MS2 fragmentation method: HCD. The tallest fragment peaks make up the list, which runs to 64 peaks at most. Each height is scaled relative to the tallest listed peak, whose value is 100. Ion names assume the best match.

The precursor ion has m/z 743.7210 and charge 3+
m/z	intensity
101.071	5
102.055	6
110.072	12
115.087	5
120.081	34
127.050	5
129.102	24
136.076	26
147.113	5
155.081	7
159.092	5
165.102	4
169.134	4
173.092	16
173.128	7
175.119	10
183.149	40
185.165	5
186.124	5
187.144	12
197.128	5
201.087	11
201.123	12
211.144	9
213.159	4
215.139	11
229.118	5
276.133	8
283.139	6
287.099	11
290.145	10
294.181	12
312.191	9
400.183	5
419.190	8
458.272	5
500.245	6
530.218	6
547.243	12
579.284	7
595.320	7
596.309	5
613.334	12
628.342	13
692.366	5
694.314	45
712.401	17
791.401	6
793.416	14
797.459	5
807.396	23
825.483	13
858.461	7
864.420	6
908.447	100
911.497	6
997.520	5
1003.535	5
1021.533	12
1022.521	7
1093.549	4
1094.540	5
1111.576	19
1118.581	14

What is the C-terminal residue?
Aspartate (D).

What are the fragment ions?
y2 +RD 290.145; y3 +E 419.190; y4 +Q 547.243; y5 +F 694.314; y6 +I 807.396; y7 +T 908.447; y8 +I 1021.533; y9 +P 1118.581; b2 +AE 201.087; b5 +NGK 500.245; b6 +L 613.334; b7 +V 712.401; b8 +I 825.483; b10 +N[Deamidated]G 997.520; b11 +N 1111.576; y4-NH3 530.218; y8-H2O 1003.535; b6-H2O 595.320; b6-NH3 596.309; b11-H2O 1093.549; b11-NH3 1094.540; a2 173.092; int. PI-CO 183.149; int. LV-CO 185.165; int. GK 186.124; int. IT-CO 187.144; int. IT-H2O 197.128; int. IN[Deamidated]-CO 201.123; int. PI 211.144; int. LV 213.159; int. IT 215.139; int. IN[Deamidated] 229.118; int. FQ 276.133; int. N[Deamidated]GN 287.099; int. PIT-H2O 294.181; int. PIT 312.191; int. IN[Deamidated]GN 400.183; immonium Q 101.071; immonium E 102.055; immonium F 120.081

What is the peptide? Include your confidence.
AENGKLVIN[Deamidated]GNPITIFQERD [very likely, 95%]